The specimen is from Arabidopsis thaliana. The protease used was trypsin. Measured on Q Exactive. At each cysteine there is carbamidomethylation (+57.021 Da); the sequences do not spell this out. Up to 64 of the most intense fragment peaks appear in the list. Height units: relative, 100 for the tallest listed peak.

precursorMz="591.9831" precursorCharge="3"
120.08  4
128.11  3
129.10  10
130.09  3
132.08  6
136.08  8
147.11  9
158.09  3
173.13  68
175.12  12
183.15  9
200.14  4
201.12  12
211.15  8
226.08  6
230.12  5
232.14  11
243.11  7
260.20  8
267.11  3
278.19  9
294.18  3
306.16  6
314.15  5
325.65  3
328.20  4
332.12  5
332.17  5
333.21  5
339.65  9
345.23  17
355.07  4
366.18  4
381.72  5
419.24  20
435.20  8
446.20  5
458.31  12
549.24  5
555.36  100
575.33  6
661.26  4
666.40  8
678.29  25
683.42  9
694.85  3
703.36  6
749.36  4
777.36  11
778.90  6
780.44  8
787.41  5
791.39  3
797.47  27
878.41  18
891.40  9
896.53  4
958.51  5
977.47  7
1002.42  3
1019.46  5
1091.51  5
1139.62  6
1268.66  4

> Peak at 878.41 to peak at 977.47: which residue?
Gap 99.06: valine (V), residue mass 99.07.

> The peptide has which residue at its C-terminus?
Arginine, written R.

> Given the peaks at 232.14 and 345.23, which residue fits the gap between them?
The gap equals 113.09 and corresponds to leucine or isoleucine (L/I), which has a residue mass of 113.08.

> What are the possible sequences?
SLPAHENEVNQPIIGR
Probability: 0.99

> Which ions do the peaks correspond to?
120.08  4 ?
128.11  3 ?
129.10  10 ?
130.09  3 ?
132.08  6 ?
136.08  8 ?
147.11  9 ?
158.09  3 y1-NH3
173.13  68 a2
175.12  12 y1
183.15  9 int. LP-CO
200.14  4 ?
201.12  12 b2
211.15  8 int. LP
226.08  6 ?
230.12  5 ?
232.14  11 y2
243.11  7 int. NQ
260.20  8 ?
267.11  3 int. HE
278.19  9 y5^2
294.18  3 ?
306.16  6 int. PAH
314.15  5 ?
325.65  3 ?
328.20  4 y3-NH3
332.12  5 ?
332.17  5 ?
333.21  5 ?
339.65  9 ?
345.23  17 y3
355.07  4 ?
366.18  4 b7-H2O^2
381.72  5 ?
419.24  20 int. LPAH
435.20  8 int. PAHE
446.20  5 ?
458.31  12 y4
549.24  5 ?
555.36  100 y5
575.33  6 ?
661.26  4 ?
666.40  8 y6-NH3
678.29  25 int. PAHENE
683.42  9 y6
694.85  3 y12-NH3^2
703.36  6 y12^2
749.36  4 b7
777.36  11 ?
778.90  6 y14-NH3^2
780.44  8 y7-NH3
787.41  5 y14^2
791.39  3 ?
797.47  27 y7
878.41  18 b8
891.40  9 ?
896.53  4 y8
958.51  5 ?
977.47  7 b9
1002.42  3 ?
1019.46  5 ?
1091.51  5 b10
1139.62  6 y10
1268.66  4 y11